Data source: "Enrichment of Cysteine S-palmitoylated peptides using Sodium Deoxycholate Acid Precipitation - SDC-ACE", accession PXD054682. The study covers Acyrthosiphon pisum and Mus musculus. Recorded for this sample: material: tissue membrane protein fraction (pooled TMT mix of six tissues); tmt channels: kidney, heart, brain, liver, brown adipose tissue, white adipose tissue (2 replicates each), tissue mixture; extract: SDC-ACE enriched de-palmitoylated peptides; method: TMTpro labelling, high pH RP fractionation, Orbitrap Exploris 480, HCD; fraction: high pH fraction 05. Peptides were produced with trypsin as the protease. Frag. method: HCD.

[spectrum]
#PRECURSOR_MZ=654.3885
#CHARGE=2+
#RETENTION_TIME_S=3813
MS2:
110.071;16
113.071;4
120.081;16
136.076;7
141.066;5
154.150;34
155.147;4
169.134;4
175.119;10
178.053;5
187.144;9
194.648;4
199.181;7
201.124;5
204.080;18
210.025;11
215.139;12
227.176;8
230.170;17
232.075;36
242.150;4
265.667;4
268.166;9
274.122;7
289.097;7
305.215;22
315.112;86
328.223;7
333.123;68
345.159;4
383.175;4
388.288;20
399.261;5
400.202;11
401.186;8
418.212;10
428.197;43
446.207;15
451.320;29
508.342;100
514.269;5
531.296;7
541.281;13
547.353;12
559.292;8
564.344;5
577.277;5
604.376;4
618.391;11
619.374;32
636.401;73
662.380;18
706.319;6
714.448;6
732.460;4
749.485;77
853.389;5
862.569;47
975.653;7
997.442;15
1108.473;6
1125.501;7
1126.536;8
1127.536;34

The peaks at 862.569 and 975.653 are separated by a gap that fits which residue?
The spacing of 113.084 matches leucine or isoleucine (L/I), whose residue mass is 113.084.

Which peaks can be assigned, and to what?
451.320 → y1 +K(tmtpro)
508.342 → y2 +G
636.401 → y3 +Q
749.485 → y4 +L
862.569 → y5 +L
975.653 → y6 +I
232.075 → b2 +C(cam)A
333.123 → b3 +T
446.207 → b4 +I
559.292 → b5 +L
618.391 → y3-18
619.374 → y3-17
732.460 → y4-17
315.112 → b3-18
428.197 → b4-18
541.281 → b5-18
204.080 → a2
418.212 → a4
531.296 → a5
187.144 → internal TI-28
199.181 → internal IL-28
215.139 → internal TI
227.176 → internal IL
242.150 → internal LQ
328.223 → internal TIL
399.261 → internal ATIL
305.215 → tag ion

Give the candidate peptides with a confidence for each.
C(cam)ATILLQGK(tmtpro)
Confidence: 99%

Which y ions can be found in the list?
y1, y2, y3, y4, y5 and y6.

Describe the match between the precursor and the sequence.
Calculated m/z 654.3875 implies an error of +1.6 ppm.